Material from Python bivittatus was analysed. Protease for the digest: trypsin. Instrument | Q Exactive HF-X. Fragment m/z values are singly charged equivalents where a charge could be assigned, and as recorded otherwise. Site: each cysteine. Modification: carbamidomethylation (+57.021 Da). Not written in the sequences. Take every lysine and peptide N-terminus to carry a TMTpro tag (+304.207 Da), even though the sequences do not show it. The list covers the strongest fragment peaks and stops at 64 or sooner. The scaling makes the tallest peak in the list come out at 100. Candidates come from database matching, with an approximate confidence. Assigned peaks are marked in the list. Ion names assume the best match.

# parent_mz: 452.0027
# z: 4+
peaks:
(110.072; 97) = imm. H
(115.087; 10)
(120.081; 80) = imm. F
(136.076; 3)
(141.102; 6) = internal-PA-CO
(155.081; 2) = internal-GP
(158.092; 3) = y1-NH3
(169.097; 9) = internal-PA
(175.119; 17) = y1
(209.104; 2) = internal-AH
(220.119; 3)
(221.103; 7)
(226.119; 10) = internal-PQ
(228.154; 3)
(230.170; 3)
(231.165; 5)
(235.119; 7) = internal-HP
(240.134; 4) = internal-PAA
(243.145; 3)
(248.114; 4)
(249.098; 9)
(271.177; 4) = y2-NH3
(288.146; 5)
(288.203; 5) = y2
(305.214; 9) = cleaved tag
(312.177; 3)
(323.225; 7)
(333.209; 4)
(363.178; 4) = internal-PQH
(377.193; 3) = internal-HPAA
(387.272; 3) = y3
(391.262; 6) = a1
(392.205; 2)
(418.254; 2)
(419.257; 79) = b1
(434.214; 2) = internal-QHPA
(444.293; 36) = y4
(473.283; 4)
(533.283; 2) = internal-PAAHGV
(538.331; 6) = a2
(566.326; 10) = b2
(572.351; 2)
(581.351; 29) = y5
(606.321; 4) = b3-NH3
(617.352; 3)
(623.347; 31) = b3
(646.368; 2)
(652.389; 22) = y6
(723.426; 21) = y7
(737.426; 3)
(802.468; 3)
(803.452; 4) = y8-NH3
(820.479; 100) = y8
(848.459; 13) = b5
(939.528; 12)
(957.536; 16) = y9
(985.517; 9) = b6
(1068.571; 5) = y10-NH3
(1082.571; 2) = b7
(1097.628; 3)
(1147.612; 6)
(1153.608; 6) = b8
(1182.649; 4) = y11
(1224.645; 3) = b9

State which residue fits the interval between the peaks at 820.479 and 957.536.
Between the peaks lies a gap of 137.057, matching histidine (H), for which the residue mass is 137.059.

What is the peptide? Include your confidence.
NFGPQHPAAHGVLR
Reliability: 99%
Close rivals: none

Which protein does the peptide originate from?
NADH dehydrogenase [ubiquinone] iron-sulfur protein 2, mitochondrial (NDUFS2, A0A9F2KV97), residues 78 to 91.